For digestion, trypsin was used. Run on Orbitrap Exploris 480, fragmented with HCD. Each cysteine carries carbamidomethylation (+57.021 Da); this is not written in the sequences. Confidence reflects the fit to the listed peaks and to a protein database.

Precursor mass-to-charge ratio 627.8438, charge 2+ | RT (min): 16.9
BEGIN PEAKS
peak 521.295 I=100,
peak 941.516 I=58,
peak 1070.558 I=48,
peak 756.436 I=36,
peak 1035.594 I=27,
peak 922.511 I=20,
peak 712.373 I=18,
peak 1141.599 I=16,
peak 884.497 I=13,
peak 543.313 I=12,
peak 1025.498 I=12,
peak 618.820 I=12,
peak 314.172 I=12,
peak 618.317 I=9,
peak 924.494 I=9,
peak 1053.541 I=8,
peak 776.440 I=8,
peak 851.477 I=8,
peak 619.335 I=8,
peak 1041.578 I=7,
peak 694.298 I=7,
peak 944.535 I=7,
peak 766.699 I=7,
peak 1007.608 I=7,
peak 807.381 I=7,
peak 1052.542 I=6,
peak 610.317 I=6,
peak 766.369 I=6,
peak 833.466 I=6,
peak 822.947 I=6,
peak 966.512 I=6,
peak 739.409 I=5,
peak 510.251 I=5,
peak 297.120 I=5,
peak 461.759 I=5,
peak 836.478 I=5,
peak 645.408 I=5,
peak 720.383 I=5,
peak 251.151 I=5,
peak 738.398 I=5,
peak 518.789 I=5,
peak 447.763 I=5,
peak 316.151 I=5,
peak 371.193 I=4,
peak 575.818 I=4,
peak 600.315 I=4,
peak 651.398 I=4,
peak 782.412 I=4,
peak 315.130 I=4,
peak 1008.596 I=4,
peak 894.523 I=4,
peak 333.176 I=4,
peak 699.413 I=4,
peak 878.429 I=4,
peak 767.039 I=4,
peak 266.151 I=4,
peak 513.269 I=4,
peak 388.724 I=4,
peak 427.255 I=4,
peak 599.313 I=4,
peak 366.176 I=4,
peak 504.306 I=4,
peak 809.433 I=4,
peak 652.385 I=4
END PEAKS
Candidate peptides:
  LAEGQGRPLLNS [99%]
Mods: none
Error: +0.2 ppm
Intensity explained: 51%
Bonds covered: 10 of 11
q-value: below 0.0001
Stretches of unproven order: N11-S12
Fragment matches: 333.176 (y3), 543.313 (y5), 699.413 (y6), 756.436 (y7), 884.497 (y8), 941.516 (y9), 1070.558 (y10), 1141.599 (y11), 314.172 (b3), 371.193 (b4), 712.373 (b7), 809.433 (b8), 922.511 (b9), 461.759 (b9(2+)), 1035.594 (b10), 316.151 (y3-17), 739.409 (y7-17), 924.494 (y9-17), 1052.542 (y10-18), 1053.541 (y10-17), 619.335 (prec-17(2+)), 297.120 (int EGQ-18), 315.130 (int EGQ)